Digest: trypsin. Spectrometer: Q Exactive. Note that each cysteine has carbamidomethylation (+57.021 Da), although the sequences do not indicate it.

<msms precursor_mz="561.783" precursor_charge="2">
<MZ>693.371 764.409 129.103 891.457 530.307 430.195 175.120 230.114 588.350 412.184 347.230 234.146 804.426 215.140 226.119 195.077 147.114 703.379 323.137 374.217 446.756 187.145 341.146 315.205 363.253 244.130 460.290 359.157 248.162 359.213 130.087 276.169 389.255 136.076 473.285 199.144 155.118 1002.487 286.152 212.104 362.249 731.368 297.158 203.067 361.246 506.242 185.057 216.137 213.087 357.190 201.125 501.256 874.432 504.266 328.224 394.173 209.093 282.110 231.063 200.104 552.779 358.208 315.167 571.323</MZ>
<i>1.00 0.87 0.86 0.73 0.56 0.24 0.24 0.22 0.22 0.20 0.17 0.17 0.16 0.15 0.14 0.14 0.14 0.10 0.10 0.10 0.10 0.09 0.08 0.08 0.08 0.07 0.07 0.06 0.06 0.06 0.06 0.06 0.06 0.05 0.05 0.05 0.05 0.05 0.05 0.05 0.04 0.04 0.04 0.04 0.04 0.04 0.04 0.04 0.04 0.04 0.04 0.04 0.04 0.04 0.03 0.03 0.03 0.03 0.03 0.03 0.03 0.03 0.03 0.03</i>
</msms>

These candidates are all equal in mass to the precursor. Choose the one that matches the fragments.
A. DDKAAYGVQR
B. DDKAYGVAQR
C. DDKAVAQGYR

B = DDKAYGVAQR.

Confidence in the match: 99%
Fragment matches: 136.076 Y immonium; 175.120 y1; 200.104 internal AQ; 203.067 a2; 216.137 internal DK-CO; 231.063 b2; 244.130 internal DK; 286.152 y2-NH3; 315.167 internal DKA; 341.146 b3-H2O; 357.190 y3-NH3; 359.157 b3; 374.217 y3; 412.184 b4-H2O; 430.195 b4; 446.756 y8 2+; 473.285 y4; 504.266 y9 2+; 530.307 y5; 552.779 p-H2O 2+; 693.371 y6; 764.409 y7